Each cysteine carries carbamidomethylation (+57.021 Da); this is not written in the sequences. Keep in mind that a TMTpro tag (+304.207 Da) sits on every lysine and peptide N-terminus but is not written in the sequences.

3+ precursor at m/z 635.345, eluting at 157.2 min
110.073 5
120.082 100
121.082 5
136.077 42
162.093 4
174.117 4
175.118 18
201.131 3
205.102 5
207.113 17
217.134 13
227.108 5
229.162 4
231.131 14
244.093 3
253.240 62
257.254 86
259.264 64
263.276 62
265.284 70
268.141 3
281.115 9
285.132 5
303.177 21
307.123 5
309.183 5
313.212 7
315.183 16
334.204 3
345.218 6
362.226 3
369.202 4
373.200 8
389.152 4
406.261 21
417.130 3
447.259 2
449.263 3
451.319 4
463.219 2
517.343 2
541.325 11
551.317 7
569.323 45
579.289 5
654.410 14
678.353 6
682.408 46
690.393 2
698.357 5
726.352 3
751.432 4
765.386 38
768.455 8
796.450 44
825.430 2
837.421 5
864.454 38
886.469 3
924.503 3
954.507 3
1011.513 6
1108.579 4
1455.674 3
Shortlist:
#1 TYINPFVSFIDQR (very high)
Elemental formula: C83[13C]7H135N19[15N]2O24
Matched intensity: 46%
Bonds covered: 10 of 12
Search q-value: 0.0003
Measured neutral mass: 1903.013 Da
Residues whose order the peaks leave open: F9-D11
Peak annotations: 120.08: Imm-F, 136.08: Imm-Y, 175.12: y1, 244.09: internal DQ, 303.18: y2, 406.26: b1, 447.26: internal VSFI, 463.22: internal SFID, 541.33: a2, 551.32: b2-H2O, 569.32: b2, 654.41: a3, 678.35: y5, 682.41: b3, 765.39: y6, 768.46: a4, 796.45: b4, 864.45: y7, 1011.51: y8, 1108.58: y9

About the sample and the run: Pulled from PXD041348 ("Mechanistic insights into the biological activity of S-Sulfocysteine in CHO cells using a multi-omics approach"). Organism: Cricetulus griseus. Sample details: run type: fraction series; strain: CHO-K1 GS; material: cells; extract: tryptic peptides, high pH reversed-phase fraction; fraction: fraction 4. Proteins were cut into peptides with trypsin. MS instrument: timsTOF Pro.